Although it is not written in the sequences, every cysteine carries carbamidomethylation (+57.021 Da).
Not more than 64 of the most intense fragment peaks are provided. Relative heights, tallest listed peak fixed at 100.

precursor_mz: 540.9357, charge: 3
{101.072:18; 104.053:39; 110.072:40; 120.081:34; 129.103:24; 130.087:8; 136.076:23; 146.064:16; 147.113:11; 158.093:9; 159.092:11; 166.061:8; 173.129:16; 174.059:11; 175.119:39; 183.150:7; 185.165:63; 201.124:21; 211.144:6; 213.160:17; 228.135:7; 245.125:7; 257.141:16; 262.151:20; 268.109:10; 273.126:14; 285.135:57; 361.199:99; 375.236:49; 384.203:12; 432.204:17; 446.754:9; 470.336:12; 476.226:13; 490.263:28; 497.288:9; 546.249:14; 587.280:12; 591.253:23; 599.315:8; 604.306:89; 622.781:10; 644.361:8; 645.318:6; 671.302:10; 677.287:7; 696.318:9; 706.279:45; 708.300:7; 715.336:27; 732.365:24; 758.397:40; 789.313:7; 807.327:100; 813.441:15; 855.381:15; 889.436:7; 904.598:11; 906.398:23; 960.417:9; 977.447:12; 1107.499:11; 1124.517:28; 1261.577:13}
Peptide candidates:
1. LVFHFNMQNDLSR (99%)
PTMs: none; Elemental formula: C72H109N21O20S; Matched intensity: 59%; Cleavages seen: 11 of 12; Protein: Syntaxin binding protein 1, putative (Tb09.160.0780, Q38FW1); Protein positions: 151-163; Taxon: Trypanosoma brucei; Observed mass: 1619.785 Da
Fragment annotation:
- 604.306: y5
- 185.165: a2
- 285.135: int FH
- 375.236: y3
- 758.397: b6
- 110.072: imm. H
- 104.053: imm. M
- 175.119: y1
- 120.081: imm. F
- 490.263: y4
- 1124.517: y9
- 715.336: y6-NH3
- 732.365: y6
- 201.124: int LS
- 262.151: y2
- 101.072: imm. Q
- 213.160: b2
- 432.204: y7 2+
- 257.141: int FH-CO
- 173.129: int LS-CO
- 546.249: int FHFN
- 1261.577: y10
- 587.280: y5-NH3
- 977.447: y8
- 384.203: int VFH
- 1107.499: y9-NH3
- 622.781: y10-NH3 2+
- 497.288: b4
- 960.417: y8-NH3
- 158.093: y1-NH3
- 696.318: y11-NH3 2+
- 644.361: b5
- 889.436: b7
- 245.125: y2-NH3

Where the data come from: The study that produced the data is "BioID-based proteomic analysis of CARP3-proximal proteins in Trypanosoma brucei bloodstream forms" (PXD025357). The sample originates from Trypanosoma brucei. The sample: material: cells; time: bloodstream form. Peptides were produced with trypsin as the protease. MS instrument: Q Exactive. Fragment peaks have been charge-reduced to 1+ wherever their charge could be determined.